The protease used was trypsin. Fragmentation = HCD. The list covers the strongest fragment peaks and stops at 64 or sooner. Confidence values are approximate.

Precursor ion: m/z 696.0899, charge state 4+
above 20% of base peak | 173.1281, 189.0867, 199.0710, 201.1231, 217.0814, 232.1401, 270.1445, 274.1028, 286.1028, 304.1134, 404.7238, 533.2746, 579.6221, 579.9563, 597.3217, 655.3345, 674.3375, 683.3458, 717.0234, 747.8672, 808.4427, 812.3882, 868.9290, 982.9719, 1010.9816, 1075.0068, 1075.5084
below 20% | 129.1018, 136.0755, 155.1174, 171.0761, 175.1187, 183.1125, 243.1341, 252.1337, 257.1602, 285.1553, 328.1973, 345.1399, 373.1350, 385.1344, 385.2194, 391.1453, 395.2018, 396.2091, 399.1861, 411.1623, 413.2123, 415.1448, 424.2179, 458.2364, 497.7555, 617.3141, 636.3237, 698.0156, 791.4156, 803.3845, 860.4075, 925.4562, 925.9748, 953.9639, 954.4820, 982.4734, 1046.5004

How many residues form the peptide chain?
28 amino acid residues.

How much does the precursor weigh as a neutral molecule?
It is 2780.330 Da, since (m/z − 1.00728) × 4 gives that value.

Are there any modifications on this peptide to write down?
None.

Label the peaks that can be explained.
- 175.1187: y1 +R
- 232.1401: y2 +G
- 458.2364: y4 +PE
- 808.4427: y7 +PPR
- 404.7238: y7++
- 497.7555: y9++ +GE
- 533.2746: y10++ +A
- 597.3217: y11++ +K
- 683.3458: y13++ +GD
- 747.8672: y14++ +E
- 812.3882: y15++ +E
- 868.9290: y16++ +L
- 579.6221: y16+++
- 617.3141: y17+++ +L
- 636.3237: y18+++ +G
- 655.3345: y19+++ +G
- 674.3375: y20+++ +G
- 698.0156: y21+++ +A
- 717.0234: y22+++ +G
- 201.1231: b2 +LS
- 791.4156: y7-NH3
- 396.2091: y7-NH3++
- 803.3845: y15-H2O++
- 183.1125: b2-H2O
- 270.1445: b3-H2O
- 399.1861: b4-H2O
- 173.1281: a2
- 189.0867: internal-SE-CO
- 199.0710: internal-SE-H2O
- 217.0814: internal-SE
- 243.1341: internal-LE
- 257.1602: internal-KAG
- 274.1028: internal-SEG
- 285.1553: internal-GGGL
- 286.1028: internal-SSE-H2O
- 304.1134: internal-SSE
- 345.1399: internal-SEGA
- 391.1453: internal-SSES
- 579.9563: y16+++ M+1

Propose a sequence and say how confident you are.
LSSESEGAGGGLLEEGDKAGEPPRPEGR [99%]

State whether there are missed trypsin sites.
Yes: after K18 (1 in all).